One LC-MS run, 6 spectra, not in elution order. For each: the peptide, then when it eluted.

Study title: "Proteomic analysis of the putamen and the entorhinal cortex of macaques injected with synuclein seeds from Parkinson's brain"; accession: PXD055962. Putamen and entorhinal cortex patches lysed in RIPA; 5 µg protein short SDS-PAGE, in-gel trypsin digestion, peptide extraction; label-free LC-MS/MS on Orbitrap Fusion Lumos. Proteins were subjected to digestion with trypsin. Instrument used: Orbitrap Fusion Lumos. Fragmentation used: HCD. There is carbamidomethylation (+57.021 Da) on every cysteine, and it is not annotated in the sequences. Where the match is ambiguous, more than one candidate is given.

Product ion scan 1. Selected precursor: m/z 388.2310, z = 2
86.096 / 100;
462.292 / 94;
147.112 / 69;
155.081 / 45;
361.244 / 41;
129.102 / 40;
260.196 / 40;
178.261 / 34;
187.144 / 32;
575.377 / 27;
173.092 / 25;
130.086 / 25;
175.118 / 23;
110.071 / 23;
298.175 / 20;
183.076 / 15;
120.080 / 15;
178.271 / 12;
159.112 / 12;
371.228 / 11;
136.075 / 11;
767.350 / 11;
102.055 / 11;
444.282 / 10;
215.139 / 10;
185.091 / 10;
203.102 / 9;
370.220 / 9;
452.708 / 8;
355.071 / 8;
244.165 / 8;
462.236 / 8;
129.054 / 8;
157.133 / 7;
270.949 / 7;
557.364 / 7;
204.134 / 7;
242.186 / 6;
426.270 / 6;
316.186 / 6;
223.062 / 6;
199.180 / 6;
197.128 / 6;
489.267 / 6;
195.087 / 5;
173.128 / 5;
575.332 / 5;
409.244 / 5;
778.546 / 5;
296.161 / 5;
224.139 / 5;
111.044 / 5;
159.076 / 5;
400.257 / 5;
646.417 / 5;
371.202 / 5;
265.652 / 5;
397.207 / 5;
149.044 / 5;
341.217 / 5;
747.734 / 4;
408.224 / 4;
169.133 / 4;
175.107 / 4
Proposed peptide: EALTTLK 0.99
What each peak is:
immonium L/I: 86.10
a1: 102.06
y1-H2O: 129.10
y1-NH3: 130.09
y1: 147.11
a2: 173.09
int TT-CO: 175.11
b2-H2O: 183.08
int TT-H2O: 185.09
int LT-CO: 187.14
int LT-H2O: 197.13
int TT: 203.10
int LT: 215.14
y2-H2O: 242.19
y2: 260.20
b3-H2O: 296.16
int LTT-H2O: 298.18
int LTT: 316.19
y3: 361.24
b4-H2O: 397.21
y4-H2O: 444.28
y4: 462.29
y5-H2O: 557.36
y5: 575.38
y6: 646.42
tR = 27.9 min

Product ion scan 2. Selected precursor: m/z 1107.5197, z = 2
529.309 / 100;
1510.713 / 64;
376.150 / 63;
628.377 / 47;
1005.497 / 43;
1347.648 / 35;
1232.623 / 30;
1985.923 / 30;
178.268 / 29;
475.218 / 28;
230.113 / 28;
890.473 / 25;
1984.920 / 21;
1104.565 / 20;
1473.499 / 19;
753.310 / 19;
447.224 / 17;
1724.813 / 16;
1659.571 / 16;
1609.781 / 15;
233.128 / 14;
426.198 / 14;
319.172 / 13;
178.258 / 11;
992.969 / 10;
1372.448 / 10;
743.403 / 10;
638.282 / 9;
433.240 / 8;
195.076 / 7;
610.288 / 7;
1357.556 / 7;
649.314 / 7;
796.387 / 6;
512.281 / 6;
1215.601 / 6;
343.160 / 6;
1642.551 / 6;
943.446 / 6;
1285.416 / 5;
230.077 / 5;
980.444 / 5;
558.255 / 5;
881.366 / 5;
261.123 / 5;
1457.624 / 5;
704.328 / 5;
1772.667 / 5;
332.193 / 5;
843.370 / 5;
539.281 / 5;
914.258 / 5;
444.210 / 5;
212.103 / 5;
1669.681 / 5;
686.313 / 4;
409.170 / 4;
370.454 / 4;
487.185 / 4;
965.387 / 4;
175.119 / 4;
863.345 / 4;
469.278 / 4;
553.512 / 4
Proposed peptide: TQPYDVYDQVDFDVPIGSR 0.99
What each peak is:
y1: 175.12
b2-H2O: 212.10
b2: 230.11
int PY-CO: 233.13
int PY: 261.12
y3: 319.17
int DQV: 343.16
int PYD: 376.15
int PYDV: 475.22
y5-NH3: 512.28
y5: 529.31
y6: 628.38
int PYDVY: 638.28
b6-H2O: 686.31
b6: 704.33
y7: 743.40
int PYDVYD: 753.31
y14-H2O 2+: 796.39
y8: 890.47
b8-NH3: 965.39
y17 2+: 992.97
y9: 1005.50
y10: 1104.57
y11-NH3: 1215.60
y11: 1232.62
y12: 1347.65
y13: 1510.71
y14: 1609.78
y15: 1724.81
y17: 1984.92
y17 isotope: 1985.92
tR = 72.8 min

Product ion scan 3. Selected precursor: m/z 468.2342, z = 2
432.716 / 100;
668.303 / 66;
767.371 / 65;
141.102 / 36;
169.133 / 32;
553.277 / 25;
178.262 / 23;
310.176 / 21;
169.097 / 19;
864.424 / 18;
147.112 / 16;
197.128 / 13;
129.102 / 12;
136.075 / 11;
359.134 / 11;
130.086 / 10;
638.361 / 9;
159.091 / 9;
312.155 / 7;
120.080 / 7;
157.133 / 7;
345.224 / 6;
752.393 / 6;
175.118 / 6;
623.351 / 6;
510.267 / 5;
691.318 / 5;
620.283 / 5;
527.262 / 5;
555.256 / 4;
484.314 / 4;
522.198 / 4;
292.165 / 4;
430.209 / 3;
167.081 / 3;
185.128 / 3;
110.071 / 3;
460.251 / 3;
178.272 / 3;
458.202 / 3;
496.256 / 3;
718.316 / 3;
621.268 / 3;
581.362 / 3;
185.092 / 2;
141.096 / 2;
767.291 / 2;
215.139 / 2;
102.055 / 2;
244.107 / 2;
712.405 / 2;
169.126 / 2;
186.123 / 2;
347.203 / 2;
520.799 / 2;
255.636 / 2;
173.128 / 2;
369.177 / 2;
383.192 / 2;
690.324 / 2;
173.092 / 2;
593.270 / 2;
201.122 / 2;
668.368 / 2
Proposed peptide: APVDGWYK 0.99
What each peak is:
y1-H2O: 129.10
y1-NH3: 130.09
immonium Y: 136.08
a2: 141.10
y1: 147.11
immonium W: 159.09
b2: 169.10
int PV-CO: 169.13
int PV: 197.13
int GW: 244.11
y2-H2O: 292.17
y2: 310.18
int PVD: 312.16
int DGW: 359.13
int PVDG: 369.18
b4: 383.19
y7 2+: 432.72
int VDGW: 458.20
y3: 496.26
int DGWY: 522.20
y4: 553.28
int PVDGW: 555.26
y5: 668.30
int PVDGWY: 718.32
y6: 767.37
y7: 864.42
tR = 37.7 min

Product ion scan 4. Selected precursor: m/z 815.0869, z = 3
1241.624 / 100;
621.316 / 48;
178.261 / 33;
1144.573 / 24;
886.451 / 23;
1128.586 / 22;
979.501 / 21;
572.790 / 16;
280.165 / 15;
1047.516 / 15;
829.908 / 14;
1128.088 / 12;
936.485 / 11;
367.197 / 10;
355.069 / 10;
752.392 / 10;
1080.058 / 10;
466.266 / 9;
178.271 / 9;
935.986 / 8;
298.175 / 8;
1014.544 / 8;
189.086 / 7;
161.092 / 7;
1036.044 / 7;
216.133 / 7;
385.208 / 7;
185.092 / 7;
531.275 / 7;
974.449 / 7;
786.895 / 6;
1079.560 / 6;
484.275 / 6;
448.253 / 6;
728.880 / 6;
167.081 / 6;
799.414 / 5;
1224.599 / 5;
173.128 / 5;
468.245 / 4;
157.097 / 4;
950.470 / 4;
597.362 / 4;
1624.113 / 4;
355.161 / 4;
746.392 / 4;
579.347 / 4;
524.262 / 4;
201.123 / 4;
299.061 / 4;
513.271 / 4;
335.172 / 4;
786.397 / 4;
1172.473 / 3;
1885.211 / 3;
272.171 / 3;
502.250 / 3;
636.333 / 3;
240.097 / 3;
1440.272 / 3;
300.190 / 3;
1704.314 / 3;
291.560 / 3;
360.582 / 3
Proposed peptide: STPSLSVLSDSKPPPSTYQQAPR 0.99
What each peak is:
int PS-CO: 157.10
a2: 161.09
int PS-H2O: 167.08
int SL-CO: 173.13
int PS: 185.09
b2: 189.09
int SL: 201.12
int SK: 216.13
y2: 272.17
int PSL-H2O: 280.17
int PSL: 298.18
int LSV: 300.19
b4-H2O: 355.16
int PSLS: 385.21
b5-H2O: 468.25
int PSLSV: 484.28
y9 2+: 524.26
y10 2+: 572.79
int PSLSVL: 597.36
y11 2+: 621.32
y13 2+: 728.88
y21 3+: 752.39
y14 2+: 786.40
y14 2+ isotope: 786.90
y15 2+: 829.91
y16 2+: 886.45
y17 2+: 935.99
y17 2+ isotope: 936.49
y8: 950.47
y18 2+: 979.50
y19 2+: 1036.04
y9: 1047.52
y20 2+: 1079.56
y20 2+ isotope: 1080.06
y21 2+: 1128.09
y21 2+ isotope: 1128.59
y10: 1144.57
y11-NH3: 1224.60
y11: 1241.62
tR = 47.2 min

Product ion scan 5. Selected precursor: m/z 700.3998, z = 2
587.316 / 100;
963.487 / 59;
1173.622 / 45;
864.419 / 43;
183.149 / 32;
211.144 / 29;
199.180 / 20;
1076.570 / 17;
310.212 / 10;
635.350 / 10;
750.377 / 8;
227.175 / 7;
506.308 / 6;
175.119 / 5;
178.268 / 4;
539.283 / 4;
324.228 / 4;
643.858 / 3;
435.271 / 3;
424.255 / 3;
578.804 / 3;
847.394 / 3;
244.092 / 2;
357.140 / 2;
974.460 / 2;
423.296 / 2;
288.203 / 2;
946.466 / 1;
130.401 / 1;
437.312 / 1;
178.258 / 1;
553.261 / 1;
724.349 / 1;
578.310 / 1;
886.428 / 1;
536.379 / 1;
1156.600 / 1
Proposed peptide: LLPLVNDEAFIR 0.99
What each peak is:
y1: 175.12
int LP-CO: 183.15
a2: 199.18
int LP: 211.14
b2: 227.18
y2: 288.20
int PLV: 310.21
b3: 324.23
int LPLV: 423.30
int PLVN: 424.26
y3: 435.27
b4: 437.31
y4: 506.31
b5: 536.38
int PLVND: 539.28
y10-H2O 2+: 578.31
y10-NH3 2+: 578.80
y10 2+: 587.32
y5: 635.35
y11 2+: 643.86
y6: 750.38
y7-NH3: 847.39
y7: 864.42
y8-NH3: 946.47
y8: 963.49
y9: 1076.57
y10-NH3: 1156.60
y10: 1173.62
tR = 70.1 min

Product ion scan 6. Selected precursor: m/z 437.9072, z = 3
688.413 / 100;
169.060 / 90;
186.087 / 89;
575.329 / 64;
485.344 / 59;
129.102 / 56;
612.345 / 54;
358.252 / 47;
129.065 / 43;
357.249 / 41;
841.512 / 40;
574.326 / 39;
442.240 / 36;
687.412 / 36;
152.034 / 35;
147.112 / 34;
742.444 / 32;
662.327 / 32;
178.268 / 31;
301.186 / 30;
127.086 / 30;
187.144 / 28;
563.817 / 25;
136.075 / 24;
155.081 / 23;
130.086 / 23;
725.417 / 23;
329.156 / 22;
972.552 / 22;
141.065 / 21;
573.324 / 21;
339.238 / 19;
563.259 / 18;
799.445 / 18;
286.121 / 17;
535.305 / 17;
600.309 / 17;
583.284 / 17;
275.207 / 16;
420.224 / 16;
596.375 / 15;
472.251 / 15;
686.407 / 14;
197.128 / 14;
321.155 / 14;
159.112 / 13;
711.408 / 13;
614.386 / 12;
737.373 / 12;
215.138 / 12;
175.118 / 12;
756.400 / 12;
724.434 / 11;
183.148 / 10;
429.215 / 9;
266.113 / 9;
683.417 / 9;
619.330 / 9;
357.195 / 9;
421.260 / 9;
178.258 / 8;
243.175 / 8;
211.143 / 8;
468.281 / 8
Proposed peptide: GQGPMVQEPLKK 0.99
What each peak is:
y1-H2O: 129.10
y1-NH3: 130.09
y1: 147.11
b2-NH3: 169.06
b2: 186.09
y4 2+: 243.18
y2: 275.21
int GPM: 286.12
int PLK: 339.24
y7 2+: 421.26
int EPLK: 468.28
y4: 485.34
y9 2+: 535.31
y10 2+: 563.82
y5-H2O: 596.38
y5: 614.39
y11-NH3 2+: 619.33
y6-H2O: 724.43
y6-NH3: 725.42
y6: 742.44
y7: 841.51
y8: 972.55
tR = 26.5 min